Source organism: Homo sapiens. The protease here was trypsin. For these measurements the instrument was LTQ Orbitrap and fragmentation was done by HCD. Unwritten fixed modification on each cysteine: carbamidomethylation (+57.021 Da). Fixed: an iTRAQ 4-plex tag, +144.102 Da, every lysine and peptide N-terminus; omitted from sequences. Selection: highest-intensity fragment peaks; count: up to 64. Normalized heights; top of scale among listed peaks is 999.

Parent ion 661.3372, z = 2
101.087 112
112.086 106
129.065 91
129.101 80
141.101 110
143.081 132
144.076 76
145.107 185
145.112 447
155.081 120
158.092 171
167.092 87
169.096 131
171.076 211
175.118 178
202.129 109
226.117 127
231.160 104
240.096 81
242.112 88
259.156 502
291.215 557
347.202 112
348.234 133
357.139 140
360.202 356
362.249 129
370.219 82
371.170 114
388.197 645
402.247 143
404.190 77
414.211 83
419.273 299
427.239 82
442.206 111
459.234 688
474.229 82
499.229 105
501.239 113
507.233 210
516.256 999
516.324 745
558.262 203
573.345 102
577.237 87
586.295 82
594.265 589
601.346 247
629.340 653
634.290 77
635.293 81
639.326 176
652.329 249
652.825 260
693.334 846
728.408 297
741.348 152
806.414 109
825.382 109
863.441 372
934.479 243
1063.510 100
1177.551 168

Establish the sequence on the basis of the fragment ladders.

Precursor m/z 661.3372 at 2+ works out to 1320.660 Da neutral mass.

With water plus a proton (19.018) as the starting point, the y ladder from the C-terminus reads:
y1 175.118: +156.100 = R
y3 347.202: +172.084 = a gap (could be A + T, in either order)
y4 507.233: +160.031 = C(+57.02)
y5 594.265: +87.032 = S
y6 693.334: +99.069 = V
y7 806.414: +113.080 = L/I
y8 863.441: +57.027 = G
y9 934.479: +71.038 = A
y10 1063.510: +129.031 = E
Difference between MH+ and the last y ion: 258.16 = N with the terminal +144.10

Starting from a proton (1.007), the b series reads from the N-terminus:
b1 259.156: +258.149 = N with the terminal +144.10
b2 388.197: +129.041 = E
b3 459.234: +71.037 = A
b4 516.256: +57.022 = G
b5 629.340: +113.084 = L/I
b6 728.408: +99.068 = V

That gives NEAGLVSC{172.084}R; these steps do not settle the rest. Any L could be I.

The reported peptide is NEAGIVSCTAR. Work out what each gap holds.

TA accounts for the 172.084 gap (calc. 172.085).
The peptide's calculated mass is 1320.658 Da.

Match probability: 99%
Annotation: 112.086 R-NH3 immonium; 129.065 int. AG; 158.092 y1-NH3; 175.118 y1; 231.160 a1; 259.156 b1; 347.202 y3; 360.202 a2; 371.170 b2-NH3; 388.197 b2; 442.206 b3-NH3; 459.234 b3; 499.229 b4-NH3; 507.233 y4; 516.256 b4; 577.237 y5-NH3; 594.265 y5; 601.346 a5; 629.340 b5; 652.329 parent-H2O 2+; 652.825 parent-NH3 2+; 693.334 y6; 728.408 b6; 806.414 y7; 863.441 y8; 934.479 y9; 1063.510 y10